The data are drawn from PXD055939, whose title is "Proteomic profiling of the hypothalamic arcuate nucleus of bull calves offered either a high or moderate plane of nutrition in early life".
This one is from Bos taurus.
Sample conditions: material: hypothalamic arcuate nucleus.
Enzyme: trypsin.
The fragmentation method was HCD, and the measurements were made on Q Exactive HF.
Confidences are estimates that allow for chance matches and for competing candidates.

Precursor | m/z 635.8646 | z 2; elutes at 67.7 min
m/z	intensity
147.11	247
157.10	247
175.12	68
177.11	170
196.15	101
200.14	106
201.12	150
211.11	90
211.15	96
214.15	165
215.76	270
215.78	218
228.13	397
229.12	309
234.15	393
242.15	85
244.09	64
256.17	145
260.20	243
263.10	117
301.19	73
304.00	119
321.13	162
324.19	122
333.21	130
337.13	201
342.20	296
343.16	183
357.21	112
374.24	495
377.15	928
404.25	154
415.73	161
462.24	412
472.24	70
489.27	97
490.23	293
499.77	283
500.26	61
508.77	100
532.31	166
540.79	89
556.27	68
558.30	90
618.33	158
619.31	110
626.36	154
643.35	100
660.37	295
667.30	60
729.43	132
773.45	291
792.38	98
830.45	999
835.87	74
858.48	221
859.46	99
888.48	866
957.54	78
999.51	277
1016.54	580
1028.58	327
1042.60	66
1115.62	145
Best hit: EVLVPQGPLYR - 90%
Modifications: none
Calculated monoisotopic mass: 1269.7081 Da
Error: +5.1 ppm
Matched intensity: 17%
Bond coverage: 4 of 10
Protein: Immunoglobulin superfamily member 8 (IGSF8, F1MTR4)
Residues: 26-36
Organism: Bos taurus
Order not shown by the fragments: E1-V2, P5-Y10
Fragment matches: y1 at 175.12, a2 at 201.12, b2-H2O at 211.11, b2 at 229.12, b3-H2O at 324.19, b3 at 342.20, y7(2+) at 415.73, y7 at 830.45, y9 at 1042.60